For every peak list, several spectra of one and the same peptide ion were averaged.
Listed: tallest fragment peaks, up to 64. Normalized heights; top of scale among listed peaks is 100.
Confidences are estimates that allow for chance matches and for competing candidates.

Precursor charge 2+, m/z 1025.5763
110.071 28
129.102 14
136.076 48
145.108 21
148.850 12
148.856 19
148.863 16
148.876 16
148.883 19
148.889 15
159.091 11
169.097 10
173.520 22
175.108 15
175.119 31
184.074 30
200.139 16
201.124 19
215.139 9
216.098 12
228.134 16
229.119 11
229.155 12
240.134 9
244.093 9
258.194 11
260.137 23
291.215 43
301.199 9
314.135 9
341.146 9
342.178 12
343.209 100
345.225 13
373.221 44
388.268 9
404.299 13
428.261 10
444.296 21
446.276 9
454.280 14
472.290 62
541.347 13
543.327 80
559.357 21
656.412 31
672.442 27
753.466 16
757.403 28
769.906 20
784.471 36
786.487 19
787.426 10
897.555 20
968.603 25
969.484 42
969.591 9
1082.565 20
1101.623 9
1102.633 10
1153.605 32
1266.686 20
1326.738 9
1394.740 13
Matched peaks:
m/z 343.209: y3
m/z 543.327: b4
m/z 472.290: b3
m/z 373.221: b2
m/z 969.484: y8
m/z 784.471: b6
m/z 1153.605: y10
m/z 656.412: b5
m/z 175.119: y1
m/z 757.403: y6
m/z 260.137: b1
m/z 145.108: intact tag
m/z 444.296: a3
m/z 897.555: b7
m/z 1266.686: y11
m/z 1082.565: y9
m/z 201.124: internal-LD-CO
m/z 454.280: b3-H2O
m/z 345.225: a2
m/z 1394.740: y12
m/z 159.091: W immonium
m/z 229.119: internal-LD
m/z 169.097: internal-PA
Rank 1: (+144.10)-DLVALQLALPDWLDPAR
Estimated confidence: 99%
PTMs: an iTRAQ 4-plex tag on the N-terminus
Explained intensity: 52%
Bonds covered: 12 of 16

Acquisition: Sample source (organism): Plasmodium falciparum. Fragmentation method: HCD.